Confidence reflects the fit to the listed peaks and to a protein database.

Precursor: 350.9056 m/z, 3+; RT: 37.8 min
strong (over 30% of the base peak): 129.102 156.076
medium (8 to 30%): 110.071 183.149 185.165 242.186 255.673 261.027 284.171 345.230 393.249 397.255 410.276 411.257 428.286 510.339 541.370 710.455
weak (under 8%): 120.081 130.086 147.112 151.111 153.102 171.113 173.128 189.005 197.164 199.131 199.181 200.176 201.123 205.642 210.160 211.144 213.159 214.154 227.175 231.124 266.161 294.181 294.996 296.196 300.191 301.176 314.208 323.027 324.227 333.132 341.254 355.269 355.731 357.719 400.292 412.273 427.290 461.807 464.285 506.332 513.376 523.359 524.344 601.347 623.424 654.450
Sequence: KVLSILLKH (very high)
Mods: none
Monoisotopic mass: 1049.6961 Da
Precursor mass error: -1.1 ppm
Cleavages seen: 8 of 8
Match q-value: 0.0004
Source protein: Nuclear factor NF-kappa-B p105 subunit (NFKB1, P19838)
Residues: 629-637
Peak annotations: immonium H 110.071; y1 156.076; int LS-CO 173.128; int VL-CO 185.165; y3 2+ 199.131; int IL-CO 199.181; a2 200.176; int LS 201.123; b4-H2O 2+ 205.642; b2-H2O 210.160; b2-NH3 211.144; int VL 213.159; int IL 227.175; int LK 242.186; y4 2+ 255.673; y2-H2O 266.161; y2 284.171; int LSI-H2O 296.196; int VLS 300.191; int LSI 314.208; b3-NH3 324.227; b3 341.254; precursor-NH3 3+ 345.230; int LLK 355.269; y6 2+ 355.731; y3 397.255; a4 400.292; b4-H2O 410.276; b4-NH3 411.257; y7 2+ 412.273; int LSIL 427.290; b4 428.286; y8 2+ 461.807; y4 510.339; a5 513.376; b5-H2O 523.359; b5-NH3 524.344; b5 541.370; y5 623.424; b6 654.450; y6 710.455

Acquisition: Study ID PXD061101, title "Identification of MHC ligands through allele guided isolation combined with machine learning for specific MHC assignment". In terms of species, the sample is from Homo sapiens. The study tests how the acetonitrile concentration used to elute MHC class I ligands from C18 cartridges changes which ligands are recovered, including modified peptides and allele-specific ligands. Immunoprecipitated MHC eluates from one cell line lysate were split and eluted with 5%, 20%, 35%, 50% acetonitrile or a sequential mix. The data also support a new MHC class I ligand prediction algorithm. Sample details: strain: LP-1; material: cell line MHC class I immunopeptides; extract: 20% acetonitrile C18 elution. The analysis was done without digesting the sample with a protease. Spectra were acquired by HCD fragmentation; the instrument was Q Exactive.